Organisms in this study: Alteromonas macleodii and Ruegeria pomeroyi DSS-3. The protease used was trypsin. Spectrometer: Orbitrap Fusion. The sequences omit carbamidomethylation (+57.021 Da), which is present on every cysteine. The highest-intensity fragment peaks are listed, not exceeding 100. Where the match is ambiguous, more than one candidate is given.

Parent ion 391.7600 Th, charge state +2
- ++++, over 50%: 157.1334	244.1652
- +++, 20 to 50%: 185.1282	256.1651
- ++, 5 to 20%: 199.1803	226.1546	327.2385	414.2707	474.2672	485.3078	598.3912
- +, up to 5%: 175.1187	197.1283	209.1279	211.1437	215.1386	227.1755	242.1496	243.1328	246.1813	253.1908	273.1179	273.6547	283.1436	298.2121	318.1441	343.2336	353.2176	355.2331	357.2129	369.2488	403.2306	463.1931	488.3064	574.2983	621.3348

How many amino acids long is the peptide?
A total of 8 residues.

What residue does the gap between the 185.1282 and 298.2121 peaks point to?
Gap of 113.0839 observed, consistent with residue mass 113.0841 for leucine or isoleucine (L/I).

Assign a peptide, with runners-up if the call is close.
ALLAAVPK, 99%

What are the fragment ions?
- y2, 244.1652
- y3, 343.2336
- y4, 414.2707
- y5, 485.3078
- y6, 598.3912
- b2, 185.1282
- b3, 298.2121
- b4, 369.2488
- y2-H2O, 226.1546
- a2, 157.1334
- internal VP, 197.1283
- internal LL-CO, 199.1803
- internal LL, 227.1755
- internal AAV, 242.1496
- internal LAA, 256.1651
- internal LAAV, 355.2331